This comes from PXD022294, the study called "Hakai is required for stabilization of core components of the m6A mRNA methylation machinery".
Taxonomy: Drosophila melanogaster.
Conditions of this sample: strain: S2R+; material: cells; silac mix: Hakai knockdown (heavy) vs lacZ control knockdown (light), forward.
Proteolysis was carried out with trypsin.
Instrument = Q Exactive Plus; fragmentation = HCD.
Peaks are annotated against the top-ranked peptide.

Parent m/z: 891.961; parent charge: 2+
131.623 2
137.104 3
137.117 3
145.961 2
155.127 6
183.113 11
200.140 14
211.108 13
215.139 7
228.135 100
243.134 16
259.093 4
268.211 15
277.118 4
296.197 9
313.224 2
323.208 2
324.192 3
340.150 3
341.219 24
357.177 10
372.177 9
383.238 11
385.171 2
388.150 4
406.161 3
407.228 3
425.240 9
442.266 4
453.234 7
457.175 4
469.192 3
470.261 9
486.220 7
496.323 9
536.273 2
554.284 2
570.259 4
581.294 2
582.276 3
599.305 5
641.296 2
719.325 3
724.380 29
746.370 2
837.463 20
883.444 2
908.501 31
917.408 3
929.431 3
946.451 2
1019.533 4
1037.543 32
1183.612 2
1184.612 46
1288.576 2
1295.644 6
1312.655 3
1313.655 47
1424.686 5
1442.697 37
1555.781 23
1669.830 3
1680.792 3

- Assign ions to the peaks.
  155.127 y1+, 268.211 y2+, 383.238 y3+, 496.323 y4+, 724.380 y5+, 837.463 y6+, 908.501 y7+, 1037.543 y8+, 1184.612 y9+, 1313.655 y10+, 1442.697 y11+, 1555.781 y12+, 1669.830 y13+, 228.135 b2+, 341.219 b3+, 470.261 b4+, 599.305 b5+, 746.370 b6+, 946.451 b8+, 137.117 y1-H2O+, 1019.533 y8-H2O+, 1295.644 y10-H2O+, 1424.686 y11-H2O+, 211.108 b2-NH3+, 323.208 b3-H2O+, 324.192 b3-NH3+, 453.234 b4-NH3+, 581.294 b5-H2O+, 582.276 b5-NH3+, 929.431 b8-NH3+, 200.140 a2+, 313.224 a3+, 442.266 a4+, 883.444 parent-NH3++, 215.139 LE-CO internal, 243.134 LE internal, 259.093 EE internal, 277.118 EF internal, 357.177 NLE internal, 372.177 LEE internal, 388.150 EEF-H2O internal, 406.161 EEF internal, 457.175 C[Nethylmaleimide]LD internal, 486.220 NLEE internal, 570.259 LC[Nethylmaleimide]LD internal

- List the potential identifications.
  {"LNLEEFEALC[Nethylmaleimide]LDLK[Label:13C(6)15N(2)]": "very high, 99%"}

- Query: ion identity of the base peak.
  Ion b2+ is the peak at m/z 228.135: the first 2 residues (LN), charge 1+.

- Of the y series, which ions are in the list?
  y1, y2, y3, y4, y5, y6, y7, y8, y9, y10, y11, y12 and y13.